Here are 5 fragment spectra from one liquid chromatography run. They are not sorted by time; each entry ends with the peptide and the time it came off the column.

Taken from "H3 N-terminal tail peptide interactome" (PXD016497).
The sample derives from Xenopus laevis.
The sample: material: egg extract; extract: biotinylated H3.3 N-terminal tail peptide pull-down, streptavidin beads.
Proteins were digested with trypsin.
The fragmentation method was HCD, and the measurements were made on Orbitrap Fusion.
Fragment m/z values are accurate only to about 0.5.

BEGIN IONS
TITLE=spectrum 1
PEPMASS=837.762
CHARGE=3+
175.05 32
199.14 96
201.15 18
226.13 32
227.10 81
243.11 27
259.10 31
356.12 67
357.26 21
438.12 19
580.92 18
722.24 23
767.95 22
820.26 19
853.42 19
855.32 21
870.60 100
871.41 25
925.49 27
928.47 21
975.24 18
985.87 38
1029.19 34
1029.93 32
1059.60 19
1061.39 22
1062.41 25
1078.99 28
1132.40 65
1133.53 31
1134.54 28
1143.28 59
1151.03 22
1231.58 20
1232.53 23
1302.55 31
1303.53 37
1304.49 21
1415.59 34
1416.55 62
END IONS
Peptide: LLEVSDDPQVLAVASHDVGEYVR (very strong)
Peak labels: 175.05 y1+ | 199.14 a2+ | 227.10 b2+ | 356.12 b3+ | 357.26 b3+ M+1 | 580.92 y16+++ | 722.24 y6+ | 820.26 y7-NH3+ | 870.60 y16++ | 928.47 y17++ | 985.87 y18++ | 1029.19 y19++ | 1061.39 y9+ | 1078.99 y20++ | 1132.40 y10+ | 1133.53 y10+ M+1 | 1143.28 y21++ | 1231.58 y11+ | 1302.55 y12+ | 1415.59 y13+
tR = 93.1 min

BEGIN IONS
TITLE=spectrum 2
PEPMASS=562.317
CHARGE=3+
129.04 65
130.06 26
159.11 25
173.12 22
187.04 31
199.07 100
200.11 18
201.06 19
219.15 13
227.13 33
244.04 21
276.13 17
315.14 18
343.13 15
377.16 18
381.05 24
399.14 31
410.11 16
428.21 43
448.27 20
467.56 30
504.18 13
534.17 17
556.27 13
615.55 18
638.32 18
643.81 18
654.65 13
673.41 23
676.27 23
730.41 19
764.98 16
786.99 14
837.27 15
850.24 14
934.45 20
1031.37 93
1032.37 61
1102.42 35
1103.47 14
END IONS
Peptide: ILIDKAPEEISVTEK (very strong)
Peak labels: 129.04 y1-H2O+ | 199.07 a2+ | 227.13 b2+ | 276.13 y2+ | 377.16 y3+ | 467.56 y8++ | 556.27 prec-H2O+++ | 654.65 b12++ | 673.41 y12++ | 676.27 y6+ | 934.45 y8+ | 1031.37 y9+ | 1032.37 y9+ M+1 | 1102.42 y10+ | 1103.47 y10+ M+1
tR = 51.5 min

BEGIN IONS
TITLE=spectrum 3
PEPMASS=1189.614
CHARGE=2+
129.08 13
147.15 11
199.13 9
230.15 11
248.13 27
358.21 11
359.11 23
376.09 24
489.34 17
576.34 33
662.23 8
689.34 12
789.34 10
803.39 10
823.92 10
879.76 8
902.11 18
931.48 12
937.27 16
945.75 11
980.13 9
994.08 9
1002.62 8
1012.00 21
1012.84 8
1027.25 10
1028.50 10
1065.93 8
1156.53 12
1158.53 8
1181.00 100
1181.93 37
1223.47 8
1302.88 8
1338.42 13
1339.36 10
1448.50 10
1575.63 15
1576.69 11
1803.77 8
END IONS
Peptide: LLEGEESRLESGFQNLSIQTK (very strong)
Peak labels: 129.08 y1-H2O+ | 147.15 y1+ | 199.13 a2+ | 230.15 y2-H2O+ | 248.13 y2+ | 358.21 y3-H2O+ | 359.11 y3-NH3+ | 376.09 y3+ | 489.34 y4+ | 576.34 y5+ | 689.34 y6+ | 803.39 y7+ | 902.11 b16++ | 931.48 y8+ | 945.75 b17++ | 1012.00 y18++ | 1027.25 b9+ | 1065.93 b19++ | 1156.53 b10+ | 1181.00 prec-H2O++ | 1575.63 b14+ | 1576.69 b14+ M+1
tR = 75.1 min

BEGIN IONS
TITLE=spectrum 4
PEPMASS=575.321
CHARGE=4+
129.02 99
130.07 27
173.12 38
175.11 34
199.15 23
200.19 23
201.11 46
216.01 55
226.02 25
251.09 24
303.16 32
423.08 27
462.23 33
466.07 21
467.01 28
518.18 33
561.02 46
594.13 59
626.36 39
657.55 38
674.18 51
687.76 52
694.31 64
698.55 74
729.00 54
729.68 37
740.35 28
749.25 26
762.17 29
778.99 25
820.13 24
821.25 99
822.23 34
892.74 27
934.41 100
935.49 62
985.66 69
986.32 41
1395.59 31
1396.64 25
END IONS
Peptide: ISQGEFLKPGGHILFLEEKR (very strong)
Peak labels: 173.12 a2+ | 175.11 y1+ | 201.11 b2+ | 303.16 y2+ | 466.07 y12+++ | 561.02 y4+ | 626.36 b12++ | 657.55 y17+++ | 674.18 y5+ | 698.55 y12++ | 729.00 y19+++ | 762.17 y13++ | 821.25 y6+ | 822.23 y6+ M+1 | 892.74 y15++ | 934.41 y7+ | 935.49 y7+ M+1 | 985.66 y17++ | 1395.59 y12+ | 1396.64 y12+ M+1
tR = 56.1 min

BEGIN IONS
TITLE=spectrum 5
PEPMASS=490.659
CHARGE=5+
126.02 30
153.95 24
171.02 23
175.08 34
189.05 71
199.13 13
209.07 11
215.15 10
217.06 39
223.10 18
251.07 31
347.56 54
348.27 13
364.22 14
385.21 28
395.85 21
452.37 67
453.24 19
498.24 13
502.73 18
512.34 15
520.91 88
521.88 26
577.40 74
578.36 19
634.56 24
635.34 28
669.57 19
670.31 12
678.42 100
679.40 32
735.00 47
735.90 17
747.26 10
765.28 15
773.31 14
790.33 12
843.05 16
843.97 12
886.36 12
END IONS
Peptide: SEILHANSELSDIHIQSMLRR (very strong)
Peak labels: 175.08 y1+ | 189.05 a2+ | 199.13 b2-H2O+ | 217.06 b2+ | 395.85 y6++ | 452.37 y7++ | 520.91 y8++ | 577.40 y9++ | 635.34 y10++ | 669.57 b18+++ or y11-H2O++ | 678.42 y11++ | 735.00 y12++ | 790.33 y6+ | 843.05 y14++
tR = 57.9 min